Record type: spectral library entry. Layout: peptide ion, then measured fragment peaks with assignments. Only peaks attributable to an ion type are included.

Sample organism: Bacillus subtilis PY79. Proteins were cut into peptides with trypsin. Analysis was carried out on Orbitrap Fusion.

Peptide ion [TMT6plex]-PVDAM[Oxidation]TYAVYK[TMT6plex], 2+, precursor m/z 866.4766
```
(1242.660,5) y9-CH4SO
(1129.613,13) b9-CH4SO
(1127.635,11) y8-CH4SO
(1056.598,9) y7-CH4SO
(1030.545,26) b8-CH4SO
(973.556,13) y6
(959.506,14) b7-CH4SO
(872.510,33) y5
(834.477,26) precursor-CH4SO 2+
(796.444,11) b6-CH4SO
(709.447,12) y4
(695.394,13) b5-CH4SO
(638.410,14) y3
(612.358,20) b4
(541.320,66) b3
(539.341,32) y2
(513.325,12) a3
(426.293,13) b2
(398.297,24) a2
(376.277,35) y1
(230.171,100) tag ion
(136.076,8) imm Y
```
Estimated probability: 0.99